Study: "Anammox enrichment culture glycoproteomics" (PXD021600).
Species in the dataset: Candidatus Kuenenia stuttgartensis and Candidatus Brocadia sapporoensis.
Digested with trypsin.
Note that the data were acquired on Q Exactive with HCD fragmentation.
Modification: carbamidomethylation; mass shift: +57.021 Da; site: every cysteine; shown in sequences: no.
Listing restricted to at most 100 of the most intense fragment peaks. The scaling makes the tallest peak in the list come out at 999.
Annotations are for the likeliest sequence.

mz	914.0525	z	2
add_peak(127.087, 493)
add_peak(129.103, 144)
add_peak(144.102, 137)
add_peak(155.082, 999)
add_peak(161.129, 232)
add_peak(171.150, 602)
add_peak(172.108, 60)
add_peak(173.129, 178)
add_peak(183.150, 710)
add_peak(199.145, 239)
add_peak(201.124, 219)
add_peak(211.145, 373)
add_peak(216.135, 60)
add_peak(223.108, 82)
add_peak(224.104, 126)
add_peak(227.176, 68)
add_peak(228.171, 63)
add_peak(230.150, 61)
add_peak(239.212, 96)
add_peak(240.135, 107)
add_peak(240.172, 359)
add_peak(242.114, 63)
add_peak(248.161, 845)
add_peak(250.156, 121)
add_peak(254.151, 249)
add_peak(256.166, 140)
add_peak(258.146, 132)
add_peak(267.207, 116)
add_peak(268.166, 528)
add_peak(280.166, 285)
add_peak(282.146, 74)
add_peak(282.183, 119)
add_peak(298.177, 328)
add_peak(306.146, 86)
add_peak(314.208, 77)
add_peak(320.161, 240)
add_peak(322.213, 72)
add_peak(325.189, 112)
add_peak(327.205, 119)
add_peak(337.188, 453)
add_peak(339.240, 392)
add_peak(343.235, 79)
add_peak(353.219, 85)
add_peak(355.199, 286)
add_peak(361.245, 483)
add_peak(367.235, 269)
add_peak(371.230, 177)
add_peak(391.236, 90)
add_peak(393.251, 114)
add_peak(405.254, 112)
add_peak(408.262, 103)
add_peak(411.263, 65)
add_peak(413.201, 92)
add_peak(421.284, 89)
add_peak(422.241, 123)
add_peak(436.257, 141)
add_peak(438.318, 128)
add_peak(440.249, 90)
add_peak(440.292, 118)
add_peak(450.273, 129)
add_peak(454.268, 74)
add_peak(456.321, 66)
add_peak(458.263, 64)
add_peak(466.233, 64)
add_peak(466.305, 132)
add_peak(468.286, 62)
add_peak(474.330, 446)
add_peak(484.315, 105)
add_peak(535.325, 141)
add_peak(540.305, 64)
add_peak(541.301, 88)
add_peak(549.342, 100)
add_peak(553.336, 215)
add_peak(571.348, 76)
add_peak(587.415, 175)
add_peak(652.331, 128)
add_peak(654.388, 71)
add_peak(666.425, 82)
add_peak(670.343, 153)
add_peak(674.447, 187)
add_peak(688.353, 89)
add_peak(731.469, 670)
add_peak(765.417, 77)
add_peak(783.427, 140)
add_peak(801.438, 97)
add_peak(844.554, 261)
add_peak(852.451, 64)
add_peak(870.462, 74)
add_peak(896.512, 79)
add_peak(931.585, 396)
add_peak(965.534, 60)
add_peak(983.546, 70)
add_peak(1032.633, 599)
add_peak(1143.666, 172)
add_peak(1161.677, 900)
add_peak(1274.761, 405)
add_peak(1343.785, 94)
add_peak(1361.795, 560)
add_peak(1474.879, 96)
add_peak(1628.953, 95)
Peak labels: no ion series assigned
Best match: no confident match
Measured neutral mass: 1826.090 Da